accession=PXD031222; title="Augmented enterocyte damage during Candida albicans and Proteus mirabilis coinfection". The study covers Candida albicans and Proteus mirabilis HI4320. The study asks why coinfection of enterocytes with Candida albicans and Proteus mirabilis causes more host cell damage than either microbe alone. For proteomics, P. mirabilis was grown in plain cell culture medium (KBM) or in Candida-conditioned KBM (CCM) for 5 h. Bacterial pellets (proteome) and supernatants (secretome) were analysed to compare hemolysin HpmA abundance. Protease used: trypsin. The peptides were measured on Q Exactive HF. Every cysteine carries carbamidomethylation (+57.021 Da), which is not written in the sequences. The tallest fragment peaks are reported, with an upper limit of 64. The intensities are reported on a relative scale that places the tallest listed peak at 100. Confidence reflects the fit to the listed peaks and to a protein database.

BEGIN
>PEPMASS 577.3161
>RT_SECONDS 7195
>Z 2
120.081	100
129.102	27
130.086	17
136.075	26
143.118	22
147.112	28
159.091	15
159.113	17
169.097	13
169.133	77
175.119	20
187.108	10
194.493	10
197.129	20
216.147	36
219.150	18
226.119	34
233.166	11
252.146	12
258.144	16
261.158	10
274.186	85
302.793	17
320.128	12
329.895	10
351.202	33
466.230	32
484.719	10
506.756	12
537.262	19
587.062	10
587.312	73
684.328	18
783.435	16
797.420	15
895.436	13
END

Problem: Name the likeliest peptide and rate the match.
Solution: VSGILFAN[+0.9840]GFK 99%

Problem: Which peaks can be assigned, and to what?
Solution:
120.081 → imm(F)
129.102 → y(1)-H2O
130.086 → y(1)-NH3
147.112 → y(1)
159.113 → a(2)
169.097 → b(2)-H2O
187.108 → b(2)
226.119 → b(3)-H2O
258.144 → internal SGI
351.202 → y(3)
466.230 → y(4)
537.262 → y(5)
684.328 → y(6)
797.420 → y(7)

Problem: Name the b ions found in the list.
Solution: b2.

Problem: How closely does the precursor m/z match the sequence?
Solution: Taking 577.3162 as the calculated m/z, the error equals -0.2 ppm.

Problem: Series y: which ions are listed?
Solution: y1, y3, y4, y5, y6 and y7.

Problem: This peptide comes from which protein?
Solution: Phage protein (PMI3477, B4F2P4, Proteus mirabilis), residues 7 to 17.